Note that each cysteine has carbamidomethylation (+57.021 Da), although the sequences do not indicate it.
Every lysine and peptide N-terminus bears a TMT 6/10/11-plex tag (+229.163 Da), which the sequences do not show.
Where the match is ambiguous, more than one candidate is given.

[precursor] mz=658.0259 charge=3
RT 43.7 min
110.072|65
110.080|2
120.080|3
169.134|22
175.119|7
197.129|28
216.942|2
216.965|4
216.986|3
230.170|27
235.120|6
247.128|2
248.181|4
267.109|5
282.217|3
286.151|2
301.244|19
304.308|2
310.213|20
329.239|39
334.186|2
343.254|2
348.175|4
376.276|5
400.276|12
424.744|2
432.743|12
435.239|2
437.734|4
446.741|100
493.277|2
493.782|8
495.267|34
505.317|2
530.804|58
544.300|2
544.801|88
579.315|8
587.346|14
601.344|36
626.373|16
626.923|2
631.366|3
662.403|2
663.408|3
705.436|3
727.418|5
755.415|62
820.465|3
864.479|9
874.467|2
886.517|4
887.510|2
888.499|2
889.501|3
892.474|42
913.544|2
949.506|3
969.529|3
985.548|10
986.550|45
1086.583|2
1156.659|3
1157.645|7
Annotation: 110.072: immonium H, 755.415: b5-H2O, 230.170: cleaved tag, 579.315: b3, 376.276: y1, 886.517: b6, 949.506: y6, 820.465: y5, 120.080: immonium F, 705.436: y4, 1086.583: y7, 505.317: y2
ID: FAMPPIHEDSLEK
Estimated confidence: 45%
Also possible: none
Observed mass: 1971.056 Da

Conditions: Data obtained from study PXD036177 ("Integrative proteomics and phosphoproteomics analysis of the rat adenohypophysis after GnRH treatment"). The sample is from Rattus norvegicus. Experimental condition: material: adenohypophysis; multiplexed conditions: negative control and GnRH (gonadorelin) treated. Proteins were proteolysed with trypsin. Mass spectrometer Q Exactive HF, fragmentation HCD.